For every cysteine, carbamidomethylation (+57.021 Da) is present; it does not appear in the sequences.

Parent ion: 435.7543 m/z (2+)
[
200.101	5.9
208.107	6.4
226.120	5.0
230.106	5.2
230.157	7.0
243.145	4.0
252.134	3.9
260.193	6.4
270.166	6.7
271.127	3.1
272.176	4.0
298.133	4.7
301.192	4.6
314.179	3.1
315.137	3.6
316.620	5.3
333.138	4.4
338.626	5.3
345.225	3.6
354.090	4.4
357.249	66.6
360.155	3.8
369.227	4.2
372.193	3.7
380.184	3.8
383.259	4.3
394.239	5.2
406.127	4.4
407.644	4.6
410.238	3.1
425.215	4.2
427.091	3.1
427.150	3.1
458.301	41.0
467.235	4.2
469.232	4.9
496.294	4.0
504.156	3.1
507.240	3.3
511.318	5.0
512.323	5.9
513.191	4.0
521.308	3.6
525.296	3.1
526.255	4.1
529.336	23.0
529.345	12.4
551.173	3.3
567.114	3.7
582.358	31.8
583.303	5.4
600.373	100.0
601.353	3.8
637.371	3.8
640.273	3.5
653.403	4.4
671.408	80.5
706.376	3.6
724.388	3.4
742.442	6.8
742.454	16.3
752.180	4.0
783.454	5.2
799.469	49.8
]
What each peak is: 200.101 (b3), 260.193 (y2), 357.249 (y3), 458.301 (y4), 511.318 (y5-H2O), 529.336 (y5), 582.358 (y6-H2O), 600.373 (y6), 653.403 (y7-H2O), 671.408 (y7), 706.376 (b9-H2O), 724.388 (b9), 742.442 (y8), 799.469 (y9)
First choice: AGAAAATPLK, near certain, 99%
Modified residues: none
Elemental formula: C38H67N11O12
Calculated mass: 869.4971 Da
Bonds covered: 9 of 9
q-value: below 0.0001
Species: Caulobacter vibrioides
Order not fixed by the main ion series: none

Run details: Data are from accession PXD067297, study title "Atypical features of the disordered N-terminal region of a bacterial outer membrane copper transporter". The material is from Caulobacter vibrioides NA1000. Proteolysis: trypsin. Mass spectrometer used: timsTOF Pro.